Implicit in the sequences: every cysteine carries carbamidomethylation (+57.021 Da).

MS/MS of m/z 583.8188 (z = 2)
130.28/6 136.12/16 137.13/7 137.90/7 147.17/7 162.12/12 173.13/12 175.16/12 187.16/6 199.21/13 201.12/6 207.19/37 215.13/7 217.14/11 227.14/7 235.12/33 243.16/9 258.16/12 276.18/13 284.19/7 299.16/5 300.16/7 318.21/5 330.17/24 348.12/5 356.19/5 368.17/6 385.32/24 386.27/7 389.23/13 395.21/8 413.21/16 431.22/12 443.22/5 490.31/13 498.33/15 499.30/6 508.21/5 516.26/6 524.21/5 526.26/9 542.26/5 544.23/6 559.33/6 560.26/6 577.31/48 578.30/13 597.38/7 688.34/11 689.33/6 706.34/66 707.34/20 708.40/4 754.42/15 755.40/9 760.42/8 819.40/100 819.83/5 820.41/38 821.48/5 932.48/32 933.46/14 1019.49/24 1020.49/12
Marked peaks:
y1 147.17
y2 276.18
y3 389.23
y4 490.31
y5 577.31
y6 706.34
y7 819.40
y8 932.48
y9 1019.49
b2 235.12
b3 348.12
y2-18 258.16
y5-18 559.33
y5-17 560.26
y6-18 688.34
b2-18 217.14
b3-18 330.17
b4-18 443.22
b7-18 760.42
a2 207.19
y5 isotope 578.30
y6 isotope 707.34
y8 isotope 933.46
Interpretation: FSILESTLEK
Confidence in the match: confident, 99%
Formula: C53H87N11O18
Calculated mass: 1165.6231 Da
Mass error: -0.0 ppm
Intensity explained: 58%
Bond coverage: 9 of 9
Species: Trichodesmium erythraeum

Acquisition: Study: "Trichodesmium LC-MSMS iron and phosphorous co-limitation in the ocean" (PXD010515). This sample is of Trichodesmium erythraeum IMS101 origin. Sample conditions: strain: IMS101. Protein digestion was performed with trypsin. Instrument used: Orbitrap Fusion. Fragment m/z values are accurate only to about 0.5.